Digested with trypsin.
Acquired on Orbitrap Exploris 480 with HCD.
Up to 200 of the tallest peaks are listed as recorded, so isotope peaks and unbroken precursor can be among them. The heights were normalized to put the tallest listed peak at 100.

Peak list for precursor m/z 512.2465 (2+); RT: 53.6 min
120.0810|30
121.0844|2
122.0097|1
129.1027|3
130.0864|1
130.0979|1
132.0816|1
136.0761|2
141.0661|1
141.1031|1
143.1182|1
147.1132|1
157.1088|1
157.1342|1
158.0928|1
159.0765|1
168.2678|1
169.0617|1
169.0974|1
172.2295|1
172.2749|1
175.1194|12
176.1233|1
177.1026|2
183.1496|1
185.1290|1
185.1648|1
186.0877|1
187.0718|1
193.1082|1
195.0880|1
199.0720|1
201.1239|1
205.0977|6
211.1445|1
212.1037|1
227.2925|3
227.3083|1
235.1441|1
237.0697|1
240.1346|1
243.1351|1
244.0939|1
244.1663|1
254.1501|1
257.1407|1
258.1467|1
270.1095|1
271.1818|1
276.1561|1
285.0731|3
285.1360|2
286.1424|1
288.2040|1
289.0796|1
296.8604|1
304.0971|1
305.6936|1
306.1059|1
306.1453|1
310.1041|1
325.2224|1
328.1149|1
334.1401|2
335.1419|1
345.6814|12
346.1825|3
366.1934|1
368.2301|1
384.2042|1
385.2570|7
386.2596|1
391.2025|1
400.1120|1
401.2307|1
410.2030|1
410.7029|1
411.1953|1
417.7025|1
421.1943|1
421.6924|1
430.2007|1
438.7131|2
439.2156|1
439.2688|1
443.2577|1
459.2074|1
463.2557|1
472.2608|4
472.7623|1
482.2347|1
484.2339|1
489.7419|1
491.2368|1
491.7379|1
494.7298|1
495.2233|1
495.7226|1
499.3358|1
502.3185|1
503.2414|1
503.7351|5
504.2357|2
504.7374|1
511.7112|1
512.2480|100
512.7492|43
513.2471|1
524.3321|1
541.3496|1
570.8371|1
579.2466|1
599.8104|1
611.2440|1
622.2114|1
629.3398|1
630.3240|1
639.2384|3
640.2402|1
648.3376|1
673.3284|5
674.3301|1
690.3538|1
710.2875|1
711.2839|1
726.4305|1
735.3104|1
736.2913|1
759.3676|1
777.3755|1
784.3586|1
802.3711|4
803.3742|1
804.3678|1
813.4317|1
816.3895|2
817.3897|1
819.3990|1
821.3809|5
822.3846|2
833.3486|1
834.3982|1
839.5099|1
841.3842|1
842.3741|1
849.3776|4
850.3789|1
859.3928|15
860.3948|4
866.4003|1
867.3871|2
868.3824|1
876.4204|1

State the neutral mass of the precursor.
(m/z − 1.00728) × 2 = 1022.478 Da.

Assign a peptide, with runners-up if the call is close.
{"FGEC(+45.99)RPLR": 0.99}

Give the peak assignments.
y_1 = 175.1194, y_2 = 288.2040, y_3 = 385.2570, y_4++ = 271.1818, y_5 = 690.3538, y_5++ = 345.6814, y_6 = 819.3990, y_6++ = 410.2030, y_7 = 876.4204, y_7++ = 438.7131, b_2 = 205.0977, b_3 = 334.1401, b_5 = 639.2384, b_6 = 736.2913, b_7 = 849.3776, y_1-H2O = 157.1088, y_1-NH3 = 158.0928, y_3-NH3 = 368.2301, y_4-NH3 = 524.3321, y_5-NH3 = 673.3284, y_6-NH3 = 802.3711, y_7-NH3 = 859.3928, y_7-NH3++ = 430.2007, b_5-NH3 = 622.2114, a_2 = 177.1026, a_3 = 306.1453, a_5 = 611.2440, a_7 = 821.3809, parent-H2O++ = 503.2414, parent-NH3++ = 503.7351, parent++ = 512.2480, int(GE-CO) = 159.0765, int(GE-H2O) = 169.0617, int(PL-CO) = 183.1496, int(GE) = 187.0718, int(PL) = 211.1445, int(C(+45.99)R) = 306.1059, Imm-F = 120.0810, Imm-F isotope = 121.0844, y_1 isotope = 176.1233, b_3 isotope = 335.1419, y_5++ isotope = 346.1825, y_3 isotope = 386.2596, y_6++ isotope = 410.7029, y_7++ isotope = 439.2156, parent-NH3++ isotope = 504.2357, parent-NH3++ 2nd isotope = 504.7374, parent++ isotope = 512.7492, parent++ 2nd isotope = 513.2471, b_5 isotope = 640.2402, y_5-NH3 isotope = 674.3301, y_6-NH3 isotope = 803.3742, a_7 isotope = 822.3846, b_7 isotope = 850.3789, y_7-NH3 isotope = 860.3948

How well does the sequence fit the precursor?
The error is -0.5 ppm, given a calculated m/z of 512.2468.

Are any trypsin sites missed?
No missed sites.